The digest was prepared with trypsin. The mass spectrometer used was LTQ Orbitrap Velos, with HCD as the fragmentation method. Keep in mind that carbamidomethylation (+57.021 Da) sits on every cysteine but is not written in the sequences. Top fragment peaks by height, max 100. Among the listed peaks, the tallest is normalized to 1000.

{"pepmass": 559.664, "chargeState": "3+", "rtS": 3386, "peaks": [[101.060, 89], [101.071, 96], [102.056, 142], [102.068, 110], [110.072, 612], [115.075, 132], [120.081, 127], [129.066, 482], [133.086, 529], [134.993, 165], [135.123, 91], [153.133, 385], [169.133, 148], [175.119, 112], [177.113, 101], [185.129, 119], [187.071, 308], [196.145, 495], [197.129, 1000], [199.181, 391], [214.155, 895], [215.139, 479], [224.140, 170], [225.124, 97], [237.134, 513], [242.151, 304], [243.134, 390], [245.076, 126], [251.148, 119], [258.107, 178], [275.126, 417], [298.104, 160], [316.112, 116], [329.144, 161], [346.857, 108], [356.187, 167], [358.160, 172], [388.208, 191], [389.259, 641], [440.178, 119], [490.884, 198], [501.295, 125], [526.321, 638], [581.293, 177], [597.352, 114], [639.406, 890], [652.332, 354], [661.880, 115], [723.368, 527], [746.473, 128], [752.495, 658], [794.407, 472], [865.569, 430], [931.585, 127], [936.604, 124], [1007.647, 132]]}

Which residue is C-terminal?
The residue is lysine (K).

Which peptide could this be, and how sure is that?
QILEDAAALIIHHVK[Label:13C(6)], probability 99%

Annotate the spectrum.
101.071 = a1, 102.056 = immonium E, 110.072 = immonium H, 135.123 = y1-H2O, 153.133 = y1, 185.129 = int. AL, 187.071 = int. DA, 214.155 = a2, 215.139 = int. LE-CO, 224.140 = b2-H2O, 225.124 = b2-NH3, 237.134 = int. HV, 242.151 = b2, 243.134 = int. LE, 245.076 = int. ED, 258.107 = int. DAA, 275.126 = int. HH, 298.104 = int. EDA-H2O, 316.112 = int. EDA, 329.144 = int. DAAA, 358.160 = int. LED, 388.208 = int. IHH, 389.259 = y3, 501.295 = int. IIHH, 526.321 = y4, 581.293 = b5-H2O, 597.352 = y11++, 639.406 = y5, 652.332 = b6-H2O, 661.880 = y12++, 723.368 = b7-H2O, 752.495 = y6, 794.407 = b8-H2O, 865.569 = y7, 936.604 = y8, 1007.647 = y9